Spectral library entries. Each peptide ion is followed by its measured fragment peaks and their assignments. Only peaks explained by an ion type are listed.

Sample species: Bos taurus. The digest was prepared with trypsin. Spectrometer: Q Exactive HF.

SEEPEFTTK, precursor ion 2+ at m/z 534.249
84.044; 12 (immonium E-H2O)
84.081; 16 (immonium K-NH3)
102.055; 17 (immonium E)
129.102; 16 (y1-H2O)
130.086; 8 (y1-NH3)
147.113; 12 (y1)
189.087; 81 (a2)
217.081; 100 (b2)
248.160; 11 (y2)
349.207; 10 (y3)
361.688; 23 (y6 2+)
496.276; 12 (y4)
722.373; 61 (y6)
833.392; 15 (y7-H2O)
851.407; 18 (y7)
Chance of being right: 99%

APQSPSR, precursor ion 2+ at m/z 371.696
70.066; 53 (immonium P)
84.045; 12 (immonium Q-NH3)
101.071; 23 (immonium Q)
141.102; 27 (a2)
169.097; 17 (b2)
175.119; 38 (y1)
278.645; 9 (y5-H2O 2+)
327.172; 9 (y6-H2O 2+)
327.664; 21 (y6-NH3 2+)
336.177; 100 (y6 2+)
359.202; 16 (y3)
446.235; 38 (y4)
574.295; 31 (y5)
Chance of being right: 98%

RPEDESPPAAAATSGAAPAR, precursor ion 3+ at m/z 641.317
175.119; 28 (y1)
343.209; 18 (y3)
348.651; 19 (b6-H2O 2+)
406.181; 19 (b7 2+)
414.245; 18 (y4)
485.284; 25 (y5)
490.226; 60 (b9 2+)
525.745; 66 (b10 2+)
542.302; 100 (y6)
561.269; 63 (b11 2+)
629.338; 61 (y7)
696.295; 41 (b6-H2O)
714.300; 41 (b6)
730.381; 66 (y8)
801.417; 39 (y9)
872.456; 27 (y10)
979.454; 34 (b9)
1050.476; 28 (b10)
Chance of being right: 99%

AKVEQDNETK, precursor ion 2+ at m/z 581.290
84.081; 23 (immonium K-NH3)
129.102; 100 (y1-H2O)
147.113; 13 (y1)
200.139; 34 (b2)
248.160; 18 (y2)
299.209; 12 (b3)
545.771; 11 (y9 2+)
606.271; 10 (y5)
863.370; 24 (y7)
962.445; 35 (y8)
Chance of being right: 99%

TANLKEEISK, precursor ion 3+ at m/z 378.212
84.045; 26 (immonium E-H2O)
84.081; 36 (immonium K-NH3)
86.097; 100 (immonium L/I)
87.056; 9 (immonium N)
129.102; 55 (y1-H2O)
130.086; 17 (y1-NH3)
145.097; 79 (a2)
147.113; 26 (y1)
173.092; 21 (b2)
183.113; 8 (int. IS-H2O)
186.087; 16 (int. AN)
200.139; 23 (int. NL-CO)
201.124; 10 (int. IS)
228.134; 7 (int. NL)
234.145; 25 (y2)
347.227; 8 (y3)
367.204; 7 (y6 2+)
423.749; 13 (y7 2+)
472.258; 15 (y8-NH3 2+)
480.770; 28 (y8 2+)
507.779; 7 (y9-NH3 2+)
516.290; 29 (y9 2+)
587.301; 7 (y5-H2O)
605.313; 23 (y5)
733.409; 24 (y6)
Chance of being right: 99%